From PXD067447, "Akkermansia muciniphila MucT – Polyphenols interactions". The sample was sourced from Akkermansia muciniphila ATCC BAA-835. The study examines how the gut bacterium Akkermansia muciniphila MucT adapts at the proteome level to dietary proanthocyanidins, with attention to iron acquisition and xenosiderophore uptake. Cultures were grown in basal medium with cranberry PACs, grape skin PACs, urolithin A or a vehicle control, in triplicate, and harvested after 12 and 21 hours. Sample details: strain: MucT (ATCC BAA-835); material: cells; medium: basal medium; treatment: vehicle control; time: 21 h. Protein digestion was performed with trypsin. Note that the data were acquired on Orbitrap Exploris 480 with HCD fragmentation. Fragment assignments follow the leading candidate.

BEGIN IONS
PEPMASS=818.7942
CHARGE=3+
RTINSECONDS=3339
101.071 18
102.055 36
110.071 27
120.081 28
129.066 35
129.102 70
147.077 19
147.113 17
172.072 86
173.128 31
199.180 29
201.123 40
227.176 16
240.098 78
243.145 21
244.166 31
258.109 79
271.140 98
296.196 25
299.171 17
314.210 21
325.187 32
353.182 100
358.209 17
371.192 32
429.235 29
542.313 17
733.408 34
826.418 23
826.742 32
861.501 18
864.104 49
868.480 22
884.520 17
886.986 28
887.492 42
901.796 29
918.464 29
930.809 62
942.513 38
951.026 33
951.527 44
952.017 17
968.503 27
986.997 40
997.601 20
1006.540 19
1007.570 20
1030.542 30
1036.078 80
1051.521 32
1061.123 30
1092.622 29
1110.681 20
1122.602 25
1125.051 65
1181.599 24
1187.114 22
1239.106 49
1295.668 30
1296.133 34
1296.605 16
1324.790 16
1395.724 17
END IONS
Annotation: 271.140 b3, 172.072 b2, 1036.078 y19++, 129.102 y1-H2O, 951.527 y17++ M+1, 887.492 y16++ M+1, 942.513 y17-NH3++, 102.055 immonium E, 951.026 y17++, 244.166 y2, 1092.622 y20++, 886.986 y16++, 243.145 a3, 1007.570 y18++, 997.601 y9, 1110.681 y10, 101.071 immonium Q, 358.209 y3, 884.520 y8, 147.113 y1, 299.171 int. GIQ, 1324.790 y12
Putative peptide: GNVIGIQYDGLDVLLKELGVNPK
Est. probability: 0.99
Competing matches: none
Mods: none
Theoretical neutral mass: 2453.3530 Da
Precursor mass error: +3.2 ppm
Matched intensity: 36%
Bonds covered: 13 of 22
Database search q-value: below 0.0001
Precursor neutral mass: 2453.361 Da